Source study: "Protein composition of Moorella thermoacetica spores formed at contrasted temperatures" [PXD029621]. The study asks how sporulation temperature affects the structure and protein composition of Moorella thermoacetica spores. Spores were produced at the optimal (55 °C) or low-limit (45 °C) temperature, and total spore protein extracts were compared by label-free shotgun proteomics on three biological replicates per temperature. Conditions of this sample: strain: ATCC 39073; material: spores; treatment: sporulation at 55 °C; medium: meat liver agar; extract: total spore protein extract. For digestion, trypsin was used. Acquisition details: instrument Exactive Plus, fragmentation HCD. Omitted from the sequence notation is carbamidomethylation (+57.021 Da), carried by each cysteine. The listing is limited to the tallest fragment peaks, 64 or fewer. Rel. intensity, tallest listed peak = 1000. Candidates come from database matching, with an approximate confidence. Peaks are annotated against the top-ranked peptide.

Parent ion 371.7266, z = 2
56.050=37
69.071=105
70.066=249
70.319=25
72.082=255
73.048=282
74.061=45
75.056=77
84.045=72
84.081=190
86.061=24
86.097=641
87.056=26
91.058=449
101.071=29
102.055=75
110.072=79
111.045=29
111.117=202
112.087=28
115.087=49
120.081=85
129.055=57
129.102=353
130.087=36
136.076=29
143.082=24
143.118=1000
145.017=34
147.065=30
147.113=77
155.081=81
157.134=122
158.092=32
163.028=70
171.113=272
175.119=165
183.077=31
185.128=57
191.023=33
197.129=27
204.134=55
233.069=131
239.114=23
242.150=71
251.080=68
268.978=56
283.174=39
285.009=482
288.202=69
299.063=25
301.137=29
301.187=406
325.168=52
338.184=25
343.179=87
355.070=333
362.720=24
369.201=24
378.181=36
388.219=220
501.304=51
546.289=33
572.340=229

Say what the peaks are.
70.066 P immonium, 84.081 K-NH3 immonium, 86.097 L/I immonium, 129.102 y1-H2O, 130.087 y1-NH3, 143.118 a2, 147.113 y1, 155.081 internal PG, 157.134 internal IA-CO, 171.113 b2, 185.128 internal IA, 204.134 y2, 242.150 b3, 283.174 y3-H2O, 301.187 y3, 362.720 prec-H2O²⁺, 388.219 y4, 501.304 y5, 572.340 y6

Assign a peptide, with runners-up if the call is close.
GIAISPGK, secure

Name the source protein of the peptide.
Phosphoenolpyruvate-protein phosphotransferase (Moth_0016, Q2RMI3), residues 5 to 12 (other genes whose proteins hold it: 1).

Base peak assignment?
Assignment for m/z 143.118: a2, i.e. the first 2 residues (GI), charge 1+, minus CO.